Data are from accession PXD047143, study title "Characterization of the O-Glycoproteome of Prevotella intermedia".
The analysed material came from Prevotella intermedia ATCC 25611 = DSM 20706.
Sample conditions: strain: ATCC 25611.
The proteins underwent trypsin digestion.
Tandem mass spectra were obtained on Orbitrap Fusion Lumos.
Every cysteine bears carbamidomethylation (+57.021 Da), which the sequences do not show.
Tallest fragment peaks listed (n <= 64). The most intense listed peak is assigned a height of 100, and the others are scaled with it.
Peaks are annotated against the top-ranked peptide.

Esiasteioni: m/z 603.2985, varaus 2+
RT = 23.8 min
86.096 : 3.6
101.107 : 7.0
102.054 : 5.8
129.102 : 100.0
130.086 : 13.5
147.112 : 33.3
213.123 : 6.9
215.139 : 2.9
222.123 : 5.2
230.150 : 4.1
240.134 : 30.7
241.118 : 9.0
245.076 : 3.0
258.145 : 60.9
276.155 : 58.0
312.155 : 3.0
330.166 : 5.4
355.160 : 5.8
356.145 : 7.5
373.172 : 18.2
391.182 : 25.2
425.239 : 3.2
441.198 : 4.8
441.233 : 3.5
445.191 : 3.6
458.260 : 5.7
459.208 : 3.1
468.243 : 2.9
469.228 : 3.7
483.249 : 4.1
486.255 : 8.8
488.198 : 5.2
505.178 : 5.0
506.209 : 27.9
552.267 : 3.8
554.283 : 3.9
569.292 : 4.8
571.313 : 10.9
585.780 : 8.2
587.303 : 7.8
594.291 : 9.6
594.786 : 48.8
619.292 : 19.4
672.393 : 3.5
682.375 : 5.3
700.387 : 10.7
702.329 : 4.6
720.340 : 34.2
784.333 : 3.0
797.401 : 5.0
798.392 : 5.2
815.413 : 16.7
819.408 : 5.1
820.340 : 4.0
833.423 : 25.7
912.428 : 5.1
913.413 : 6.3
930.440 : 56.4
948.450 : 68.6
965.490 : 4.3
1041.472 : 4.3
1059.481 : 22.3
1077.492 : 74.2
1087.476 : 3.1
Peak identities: 147.112 = y(1) | 276.155 = y(2) | 391.182 = y(3) | 506.209 = y(4) | 619.292 = y(5) | 720.340 = y(6) | 833.423 = y(7) | 948.450 = y(8) | 1077.492 = y(9) | 258.145 = b(2) | 373.172 = b(3) | 486.255 = b(4) | 587.303 = b(5) | 700.387 = b(6) | 815.413 = b(7) | 930.440 = b(8) | 1059.481 = b(9) | 129.102 = y(1)-18 | 130.086 = y(1)-17 | 488.198 = y(4)-18 | 702.329 = y(6)-18 | 240.134 = b(2)-18 | 241.118 = b(2)-17 | 355.160 = b(3)-18 | 356.145 = b(3)-17 | 468.243 = b(4)-18 | 469.228 = b(4)-17 | 569.292 = b(5)-18 | 682.375 = b(6)-18 | 797.401 = b(7)-18 | 798.392 = b(7)-17 | 912.428 = b(8)-18 | 913.413 = b(8)-17 | 1041.472 = b(9)-18 | 101.107 = a(1) | 230.150 = a(2) | 458.260 = a(4) | 672.393 = a(6) | 594.291 = p-18^2 | 594.786 = p-17^2 | 215.139 = internal-LT | 245.076 = internal-ED | 312.155 = internal-DLT-18 | 330.166 = internal-DLT | 445.191 = internal-TIDD | 459.208 = internal-EDLT | 86.096 = L/I immonium | 102.054 = E immonium
Plausible peptides: {"KEDLTIDDEK": 0.99}
Modified residues: none; Calculated monoisotopic mass: 1204.5823 Da; Precursor mass error: +0.1 ppm; Matched intensity: 92%; Neutral mass: 1204.582 Da; Stretches of unproven order: none